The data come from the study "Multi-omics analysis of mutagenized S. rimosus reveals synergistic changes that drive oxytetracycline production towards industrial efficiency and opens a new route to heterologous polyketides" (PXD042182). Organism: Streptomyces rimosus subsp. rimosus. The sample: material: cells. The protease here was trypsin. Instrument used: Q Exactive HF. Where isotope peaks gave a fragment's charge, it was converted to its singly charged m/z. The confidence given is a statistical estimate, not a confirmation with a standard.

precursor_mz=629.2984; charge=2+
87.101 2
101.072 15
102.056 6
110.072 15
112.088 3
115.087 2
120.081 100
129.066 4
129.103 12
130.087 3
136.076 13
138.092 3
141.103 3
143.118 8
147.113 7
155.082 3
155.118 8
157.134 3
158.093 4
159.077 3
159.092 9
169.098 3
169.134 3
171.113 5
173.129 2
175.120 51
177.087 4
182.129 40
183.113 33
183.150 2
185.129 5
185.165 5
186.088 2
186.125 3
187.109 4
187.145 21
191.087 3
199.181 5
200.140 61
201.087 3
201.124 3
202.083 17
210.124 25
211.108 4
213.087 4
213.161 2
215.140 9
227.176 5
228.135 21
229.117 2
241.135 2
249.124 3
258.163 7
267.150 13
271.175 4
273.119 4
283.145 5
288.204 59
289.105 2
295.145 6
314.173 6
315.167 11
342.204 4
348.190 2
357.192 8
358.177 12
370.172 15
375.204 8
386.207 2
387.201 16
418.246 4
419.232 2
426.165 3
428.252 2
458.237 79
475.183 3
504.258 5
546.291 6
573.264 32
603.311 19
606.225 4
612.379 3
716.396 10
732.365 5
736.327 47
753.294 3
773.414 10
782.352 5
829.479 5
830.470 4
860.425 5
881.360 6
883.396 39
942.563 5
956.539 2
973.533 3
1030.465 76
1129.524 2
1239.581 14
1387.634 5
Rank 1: QVFFYDAPDR - 99%
Chemical formula: C59H80N14O17
Error: -0.3 ppm
Intensity explained: 58%
Source protein: DUF3090 domain-containing protein (SRIMR7_33215, A0ABY3Z9N3)
Location: 4-13
Measured neutral mass: 1256.582 Da
Residues whose order the peaks leave open: Q1-V2, P8-D9
Labelled peaks: 101.072 -> a1; 112.088 -> immonium R-NH3; 120.081 -> immonium F; 136.076 -> immonium Y; 141.103 -> AP-CO internal; 158.093 -> y1-NH3; 169.098 -> AP internal; 175.120 -> y1; 200.140 -> a2; 210.124 -> b2-H2O; 211.108 -> b2-NH3; 213.087 -> PD internal; 228.135 -> b2; 267.150 -> FF-CO internal; 273.119 -> y2-NH3; 295.145 -> FF internal; 357.192 -> b3-H2O; 358.177 -> b3-NH3; 370.172 -> y3-NH3; 375.204 -> b3; 387.201 -> y3; 426.165 -> FYD internal; 458.237 -> y4; 504.258 -> b4-H2O; 573.264 -> y5; 736.327 -> y6; 782.352 -> b6-H2O; 883.396 -> y7; 1030.465 -> y8